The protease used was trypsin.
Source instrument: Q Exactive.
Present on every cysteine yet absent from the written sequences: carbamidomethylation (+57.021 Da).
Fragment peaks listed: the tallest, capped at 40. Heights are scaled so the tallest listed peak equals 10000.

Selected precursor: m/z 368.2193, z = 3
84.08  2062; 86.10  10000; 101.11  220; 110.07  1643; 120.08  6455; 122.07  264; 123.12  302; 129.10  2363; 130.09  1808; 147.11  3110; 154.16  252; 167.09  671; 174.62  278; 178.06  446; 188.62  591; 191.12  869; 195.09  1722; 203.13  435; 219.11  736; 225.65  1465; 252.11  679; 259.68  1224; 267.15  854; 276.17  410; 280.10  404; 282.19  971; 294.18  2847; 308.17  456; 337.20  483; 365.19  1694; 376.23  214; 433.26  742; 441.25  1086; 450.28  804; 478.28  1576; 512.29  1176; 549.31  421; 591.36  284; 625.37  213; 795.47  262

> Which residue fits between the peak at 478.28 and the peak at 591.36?
Difference 113.08, in line with leucine or isoleucine (L/I) (residue mass 113.08).

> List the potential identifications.
LGHGLLAFFK
ID confidence: very strong
Runners-up: -

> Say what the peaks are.
147.11 (y1 +K) | 294.18 (y2 +F) | 441.25 (y3 +F) | 512.29 (y4 +A) | 625.37 (y5 +L) | 795.47 (y7 +GL) | 308.17 (b3 +LGH) | 365.19 (b4 +G) | 478.28 (b5 +L) | 591.36 (b6 +L) | 129.10 (y1-H2O) | 130.09 (y1-NH3) | 276.17 (y2-H2O) | 337.20 (a4) | 450.28 (a5) | 167.09 (internal-GH-CO) | 191.12 (internal-AF-CO) | 195.09 (internal-GH) | 219.11 (internal-AF) | 252.11 (internal-GHG) | 84.08 (immonium K-NH3) | 86.10 (immonium L/I) | 101.11 (immonium K) | 110.07 (immonium H) | 120.08 (immonium F)